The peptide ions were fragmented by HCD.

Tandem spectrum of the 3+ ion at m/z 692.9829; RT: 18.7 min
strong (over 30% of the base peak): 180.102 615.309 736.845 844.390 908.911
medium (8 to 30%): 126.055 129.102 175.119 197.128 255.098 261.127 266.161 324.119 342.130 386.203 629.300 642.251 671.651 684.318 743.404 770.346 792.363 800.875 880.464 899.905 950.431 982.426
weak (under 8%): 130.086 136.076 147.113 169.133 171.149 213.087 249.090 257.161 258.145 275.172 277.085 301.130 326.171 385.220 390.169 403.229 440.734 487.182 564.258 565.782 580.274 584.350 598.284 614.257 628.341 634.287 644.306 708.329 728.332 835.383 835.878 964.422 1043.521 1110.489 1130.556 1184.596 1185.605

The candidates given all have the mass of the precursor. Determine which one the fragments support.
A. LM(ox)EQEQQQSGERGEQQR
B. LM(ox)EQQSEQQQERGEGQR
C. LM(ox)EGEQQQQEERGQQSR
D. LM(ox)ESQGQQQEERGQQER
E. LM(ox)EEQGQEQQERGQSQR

Candidate D, LM(ox)ESQGQQQEERGQQER. Matched b and y ions by option: 6 for A, 6 for B, 6 for C, 11 for D and 6 for E.

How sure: near certain
Peak assignments:
mz,ion
175.12,y1
197.13,b2-64
249.09,internal-M(ox)E-28
261.13,b2
277.09,internal-M(ox)E
326.17,b3-64
390.17,b3
580.27,y9^2
598.28,b6-64
644.31,y10^2
671.65,prec-64^3
708.33,y11^2
728.33,y12-17^2
736.85,y12^2
792.36,y13-17^2
800.88,y13^2
835.38,y14-18^2
835.88,y14-17^2
844.39,y14^2
899.91,y15-18^2
908.91,y15^2
950.43,y16-64^2
982.43,y16^2